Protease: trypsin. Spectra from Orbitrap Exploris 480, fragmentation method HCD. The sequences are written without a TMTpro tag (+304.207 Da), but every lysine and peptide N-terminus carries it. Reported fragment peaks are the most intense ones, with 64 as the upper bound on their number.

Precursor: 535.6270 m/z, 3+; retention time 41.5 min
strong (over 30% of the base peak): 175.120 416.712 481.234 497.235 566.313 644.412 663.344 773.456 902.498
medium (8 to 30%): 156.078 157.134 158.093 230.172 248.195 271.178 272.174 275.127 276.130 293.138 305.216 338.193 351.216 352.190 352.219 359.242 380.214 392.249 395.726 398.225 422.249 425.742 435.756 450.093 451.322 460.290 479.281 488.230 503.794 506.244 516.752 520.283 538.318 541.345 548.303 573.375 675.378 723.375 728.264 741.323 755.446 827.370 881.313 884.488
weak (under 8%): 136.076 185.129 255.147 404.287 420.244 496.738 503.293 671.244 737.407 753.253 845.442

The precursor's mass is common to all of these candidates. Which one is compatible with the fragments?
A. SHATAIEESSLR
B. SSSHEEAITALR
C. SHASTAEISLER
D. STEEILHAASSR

Answer: B

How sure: 99%
Matched peaks: b3 at 566.31, y8 at 902.50, y1 at 175.12, y7 at 773.46, y6 at 644.41, b5^2 at 416.71, b6^2 at 481.23, b3-H2O at 548.30, y4 at 460.29, b4^2 at 352.19, a3 at 538.32, y5 at 573.38, b2 at 479.28, y2-NH3 at 271.18, y9^2 at 520.28, y1-NH3 at 158.09, b7^2 at 516.75, cleaved tag at 305.22, y3 at 359.24, y7-H2O at 755.45, int AI-CO at 157.13, y8-H2O at 884.49, b1 at 392.25, int AI at 185.13